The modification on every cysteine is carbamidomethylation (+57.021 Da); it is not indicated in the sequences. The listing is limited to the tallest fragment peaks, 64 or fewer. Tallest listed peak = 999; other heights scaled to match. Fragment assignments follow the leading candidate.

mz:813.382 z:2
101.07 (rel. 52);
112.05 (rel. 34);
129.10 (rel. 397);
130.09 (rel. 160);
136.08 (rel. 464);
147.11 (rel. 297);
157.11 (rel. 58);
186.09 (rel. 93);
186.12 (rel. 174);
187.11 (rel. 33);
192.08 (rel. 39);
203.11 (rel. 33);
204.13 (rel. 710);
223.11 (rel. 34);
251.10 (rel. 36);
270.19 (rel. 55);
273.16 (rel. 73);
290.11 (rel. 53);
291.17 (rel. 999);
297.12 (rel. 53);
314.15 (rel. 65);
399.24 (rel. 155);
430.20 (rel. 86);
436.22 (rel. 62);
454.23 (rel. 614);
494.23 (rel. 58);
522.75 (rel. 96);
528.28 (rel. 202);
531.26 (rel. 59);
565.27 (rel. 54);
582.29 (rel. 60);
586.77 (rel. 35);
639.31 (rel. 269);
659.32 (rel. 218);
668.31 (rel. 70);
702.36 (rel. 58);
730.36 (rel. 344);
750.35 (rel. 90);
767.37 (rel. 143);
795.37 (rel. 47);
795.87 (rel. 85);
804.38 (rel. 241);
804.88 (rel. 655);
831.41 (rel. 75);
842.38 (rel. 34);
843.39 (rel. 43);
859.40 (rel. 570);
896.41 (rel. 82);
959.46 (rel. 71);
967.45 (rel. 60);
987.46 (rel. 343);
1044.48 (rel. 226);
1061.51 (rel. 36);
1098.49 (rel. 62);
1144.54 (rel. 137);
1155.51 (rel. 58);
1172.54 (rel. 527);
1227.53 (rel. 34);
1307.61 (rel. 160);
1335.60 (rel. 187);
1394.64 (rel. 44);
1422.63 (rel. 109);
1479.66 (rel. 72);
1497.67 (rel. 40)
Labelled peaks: 147.11 [y1], 204.13 [y2], 291.17 [y3], 454.23 [y4], 582.29 [y5], 639.31 [y6], 767.37 [y7], 896.41 [y8], 967.45 [y9], 1098.49 [y10], 1227.53 [y11], 270.19 [b2], 399.24 [b3], 528.28 [b4], 659.32 [b5], 730.36 [b6], 859.40 [b7], 430.20 [b7++], 987.46 [b8], 494.23 [b8++], 1044.48 [b9], 522.75 [b9++], 1172.54 [b10], 586.77 [b10++], 1335.60 [b11], 668.31 [b11++], 1422.63 [b12], 1479.66 [b13], 129.10 [y1-H2O], 130.09 [y1-NH3], 186.12 [y2-H2O], 187.11 [y2-NH3], 273.16 [y3-H2O], 436.22 [y4-H2O], 565.27 [y5-NH3], 750.35 [y7-NH3], 842.38 [b7-NH3], 1155.51 [b10-NH3], 702.36 [a6], 831.41 [a7], 959.46 [a8], 1144.54 [a10], 1307.61 [a11], 1394.64 [a12], 804.38 [p-H2O++], 804.88 [p-NH3++], 186.09 [int. QG], 223.11 [int. YS-CO], 251.10 [int. YS], 314.15 [int. QGQ], 101.07 [immonium Q], 136.08 [immonium Y]
Ranking:
* RLEEMAEQGQYSGK (high)
Molecular formula: C67H108N20O25S
Theoretical neutral mass: 1624.7515 Da
Intensity explained: 95%
Bond coverage: 12 of 13
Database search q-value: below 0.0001
Measured neutral mass: 1624.749 Da
Order not fixed by the main ion series: R1-L2

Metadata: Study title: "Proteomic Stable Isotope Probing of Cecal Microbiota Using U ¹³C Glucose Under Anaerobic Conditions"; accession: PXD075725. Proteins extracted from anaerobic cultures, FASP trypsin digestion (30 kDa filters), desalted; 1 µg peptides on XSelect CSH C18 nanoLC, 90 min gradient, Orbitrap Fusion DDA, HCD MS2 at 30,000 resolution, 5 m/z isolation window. The sample: organism: mouse cecal microbiota; treatment: 100% U-13C glucose labelling; medium: deoxygenated M9 medium with 0.3 g/L sodium thioglycolate; setting: anaerobic incubation. Proteolytic enzyme: trypsin. Instrument: Orbitrap Fusion Lumos, HCD.